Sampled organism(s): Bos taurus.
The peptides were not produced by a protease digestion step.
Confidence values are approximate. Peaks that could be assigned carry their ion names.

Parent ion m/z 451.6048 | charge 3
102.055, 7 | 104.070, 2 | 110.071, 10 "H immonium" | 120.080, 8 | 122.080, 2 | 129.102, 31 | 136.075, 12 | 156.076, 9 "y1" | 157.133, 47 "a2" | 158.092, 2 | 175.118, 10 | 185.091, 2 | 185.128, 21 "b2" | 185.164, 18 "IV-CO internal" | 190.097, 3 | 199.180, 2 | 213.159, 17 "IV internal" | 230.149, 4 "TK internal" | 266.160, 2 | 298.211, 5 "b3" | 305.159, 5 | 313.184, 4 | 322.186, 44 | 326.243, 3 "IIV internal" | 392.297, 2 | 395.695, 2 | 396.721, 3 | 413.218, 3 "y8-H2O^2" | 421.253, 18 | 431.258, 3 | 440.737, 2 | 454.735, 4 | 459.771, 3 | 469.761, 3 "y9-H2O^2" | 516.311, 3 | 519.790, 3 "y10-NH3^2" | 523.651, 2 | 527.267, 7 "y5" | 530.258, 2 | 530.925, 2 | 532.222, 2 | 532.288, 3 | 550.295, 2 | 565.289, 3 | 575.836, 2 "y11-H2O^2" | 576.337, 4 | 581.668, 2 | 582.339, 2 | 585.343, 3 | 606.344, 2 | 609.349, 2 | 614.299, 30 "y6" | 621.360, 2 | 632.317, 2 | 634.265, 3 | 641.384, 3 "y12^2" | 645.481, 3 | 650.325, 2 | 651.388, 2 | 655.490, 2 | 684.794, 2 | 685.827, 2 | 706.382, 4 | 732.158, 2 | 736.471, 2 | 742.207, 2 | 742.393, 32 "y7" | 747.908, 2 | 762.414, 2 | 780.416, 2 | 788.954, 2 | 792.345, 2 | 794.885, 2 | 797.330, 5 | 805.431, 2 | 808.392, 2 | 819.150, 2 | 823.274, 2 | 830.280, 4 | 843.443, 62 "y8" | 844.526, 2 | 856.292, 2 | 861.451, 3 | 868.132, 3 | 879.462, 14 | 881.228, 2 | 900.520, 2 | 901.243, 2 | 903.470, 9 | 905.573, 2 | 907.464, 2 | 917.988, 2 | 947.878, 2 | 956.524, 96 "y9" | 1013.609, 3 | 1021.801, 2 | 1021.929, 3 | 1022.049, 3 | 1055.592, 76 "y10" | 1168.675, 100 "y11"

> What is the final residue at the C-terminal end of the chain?
Histidine [H].

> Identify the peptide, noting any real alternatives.
AIIVLTKSGRSAH - almost certain

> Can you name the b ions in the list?
b2 and b3.

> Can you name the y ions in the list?
y1, y5, y6, y7, y8, y9, y10, y11 and y12.

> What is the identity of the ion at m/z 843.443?
m/z: 843.443 | Ion: y8 | Description: the last 8 residues (TKSGRSAH), charge 1+